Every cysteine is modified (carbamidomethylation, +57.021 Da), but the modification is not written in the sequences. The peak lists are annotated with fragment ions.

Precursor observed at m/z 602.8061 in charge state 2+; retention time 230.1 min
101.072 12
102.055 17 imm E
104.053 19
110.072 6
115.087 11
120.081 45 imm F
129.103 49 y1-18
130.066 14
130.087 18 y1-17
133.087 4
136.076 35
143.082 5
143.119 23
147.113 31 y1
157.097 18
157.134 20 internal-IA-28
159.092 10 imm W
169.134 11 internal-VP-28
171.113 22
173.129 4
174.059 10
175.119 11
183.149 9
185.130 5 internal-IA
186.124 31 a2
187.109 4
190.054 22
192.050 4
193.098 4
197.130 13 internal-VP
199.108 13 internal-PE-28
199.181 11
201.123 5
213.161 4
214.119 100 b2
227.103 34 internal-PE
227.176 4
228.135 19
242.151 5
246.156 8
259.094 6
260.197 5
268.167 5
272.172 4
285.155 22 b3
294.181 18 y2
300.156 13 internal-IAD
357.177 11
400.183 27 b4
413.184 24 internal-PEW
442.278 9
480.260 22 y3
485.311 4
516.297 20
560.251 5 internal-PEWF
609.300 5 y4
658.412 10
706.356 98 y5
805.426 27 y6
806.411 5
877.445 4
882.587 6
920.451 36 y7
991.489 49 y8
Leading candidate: (+43.01)-GIADVPEWFK (99%)
Elemental formula: C57H81N13O16 | Calculated mass: 1203.5924 Da | From protein: Acetoacetyl-CoA synthetase (AACS, Q86V21) | Position in protein: 86-95 | Order not shown by the fragments: G1-I2

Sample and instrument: The sample comes from Homo sapiens. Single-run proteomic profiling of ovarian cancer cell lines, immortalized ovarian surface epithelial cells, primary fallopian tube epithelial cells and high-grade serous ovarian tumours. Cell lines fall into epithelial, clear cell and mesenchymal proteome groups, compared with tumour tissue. Sample conditions: material: cell line; strain: IGROV1CP. Enzyme: trypsin. MS2 fragmentation method: HCD.